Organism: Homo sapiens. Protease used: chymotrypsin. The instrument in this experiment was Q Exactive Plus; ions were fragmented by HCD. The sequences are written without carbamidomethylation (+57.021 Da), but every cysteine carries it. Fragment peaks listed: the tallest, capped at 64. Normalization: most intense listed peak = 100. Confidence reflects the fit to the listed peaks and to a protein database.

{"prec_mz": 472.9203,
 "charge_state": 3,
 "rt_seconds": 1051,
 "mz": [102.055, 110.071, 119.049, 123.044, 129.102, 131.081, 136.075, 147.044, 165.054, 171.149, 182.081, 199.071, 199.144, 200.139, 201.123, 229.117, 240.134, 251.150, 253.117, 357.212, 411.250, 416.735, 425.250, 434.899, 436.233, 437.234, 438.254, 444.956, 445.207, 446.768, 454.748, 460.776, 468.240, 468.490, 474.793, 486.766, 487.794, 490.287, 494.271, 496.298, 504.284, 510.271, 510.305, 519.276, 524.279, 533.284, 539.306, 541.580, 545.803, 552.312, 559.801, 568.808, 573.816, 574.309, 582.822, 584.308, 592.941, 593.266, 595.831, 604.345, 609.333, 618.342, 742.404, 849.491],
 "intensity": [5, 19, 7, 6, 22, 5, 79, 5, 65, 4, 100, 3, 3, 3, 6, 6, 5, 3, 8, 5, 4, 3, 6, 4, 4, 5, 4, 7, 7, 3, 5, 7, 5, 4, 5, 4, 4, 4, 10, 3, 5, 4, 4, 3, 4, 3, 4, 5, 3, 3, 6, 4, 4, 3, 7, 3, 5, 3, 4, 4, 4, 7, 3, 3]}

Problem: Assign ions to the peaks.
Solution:
y1	182.081
y2	253.117
b3	357.212
b4	494.271
b7	849.491
b7++	425.250
b9++	539.306
b10++	582.822
b11++	618.342
b2-H2O	240.134
b7-NH3++	416.735
b10-H2O++	573.816
b10-NH3++	574.309
b11-H2O++	609.333
VV-CO internal	171.149
VV internal	199.144
EV-CO internal	201.123
EV internal	229.117
imm E	102.055
imm H	110.071
imm Y	136.075

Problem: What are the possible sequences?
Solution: KEVHKQVVESAY, 0.99